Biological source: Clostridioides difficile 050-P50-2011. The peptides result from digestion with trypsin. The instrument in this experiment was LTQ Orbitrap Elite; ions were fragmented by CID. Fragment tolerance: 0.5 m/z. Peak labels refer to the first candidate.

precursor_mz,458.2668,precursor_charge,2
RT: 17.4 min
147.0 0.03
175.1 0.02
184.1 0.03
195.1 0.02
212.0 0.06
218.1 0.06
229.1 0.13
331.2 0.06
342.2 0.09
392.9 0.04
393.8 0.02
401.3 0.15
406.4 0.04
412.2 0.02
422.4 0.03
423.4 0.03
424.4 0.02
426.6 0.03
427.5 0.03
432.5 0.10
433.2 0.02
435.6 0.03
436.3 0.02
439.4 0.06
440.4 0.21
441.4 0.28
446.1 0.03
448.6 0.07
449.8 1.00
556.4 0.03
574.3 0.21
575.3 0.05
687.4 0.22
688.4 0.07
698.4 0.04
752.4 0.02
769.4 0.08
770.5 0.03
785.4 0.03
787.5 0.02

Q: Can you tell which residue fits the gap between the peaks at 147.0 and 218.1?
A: They sit 71.1 apart, and that matches alanine (A) (residue mass 71.0).

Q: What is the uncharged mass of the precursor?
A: Evaluating 2 × (m/z − 1.00728) gives 914.519 Da.

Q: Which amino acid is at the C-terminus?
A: Lysine (K).

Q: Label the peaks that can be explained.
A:
ion	m/z
y(1)	147.0
y(2)	218.1
y(3)	331.2
y(5)	574.3
y(6)	687.4
y(7)++	401.3
b(2)	229.1
b(3)	342.2
b(6)	698.4
b(7)	769.4
y(4)-H2O	441.4
y(5)-H2O	556.4
b(2)-NH3	212.0
b(7)-NH3	752.4
y(5) 13C	575.3
y(6) 13C	688.4
b(7) 13C	770.5

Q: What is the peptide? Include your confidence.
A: NNIDKIAK
Confidence: very strong

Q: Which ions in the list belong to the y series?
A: y1, y2, y3, y5, y6 and y7.

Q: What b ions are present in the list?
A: b2, b3, b6 and b7.